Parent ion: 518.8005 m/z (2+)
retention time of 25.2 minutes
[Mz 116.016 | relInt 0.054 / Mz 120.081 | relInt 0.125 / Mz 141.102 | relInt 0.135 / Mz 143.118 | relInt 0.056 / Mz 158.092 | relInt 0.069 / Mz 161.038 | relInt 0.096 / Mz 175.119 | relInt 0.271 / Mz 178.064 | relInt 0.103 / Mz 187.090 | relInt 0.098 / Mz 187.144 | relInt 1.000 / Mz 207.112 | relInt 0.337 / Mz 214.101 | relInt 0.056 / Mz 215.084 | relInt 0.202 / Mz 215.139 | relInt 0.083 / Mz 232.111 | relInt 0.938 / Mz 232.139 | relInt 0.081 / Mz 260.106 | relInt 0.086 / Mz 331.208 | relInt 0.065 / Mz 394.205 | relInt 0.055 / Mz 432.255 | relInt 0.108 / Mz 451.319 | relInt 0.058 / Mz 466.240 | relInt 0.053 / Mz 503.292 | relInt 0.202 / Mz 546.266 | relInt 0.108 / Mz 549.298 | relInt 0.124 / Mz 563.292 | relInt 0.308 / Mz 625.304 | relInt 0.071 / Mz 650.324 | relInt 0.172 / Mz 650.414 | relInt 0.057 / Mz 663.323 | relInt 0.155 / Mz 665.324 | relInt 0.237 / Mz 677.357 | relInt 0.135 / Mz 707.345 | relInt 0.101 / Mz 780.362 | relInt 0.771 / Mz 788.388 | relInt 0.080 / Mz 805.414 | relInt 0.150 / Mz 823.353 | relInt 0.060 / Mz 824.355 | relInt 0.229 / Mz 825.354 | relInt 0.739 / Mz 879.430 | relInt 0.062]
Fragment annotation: nothing assigned
Putative peptide: no reliable match

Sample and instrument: The material is from Homo sapiens. Cleavage enzyme: trypsin. MS instrument: Orbitrap Exploris 480 | fragmentation: HCD.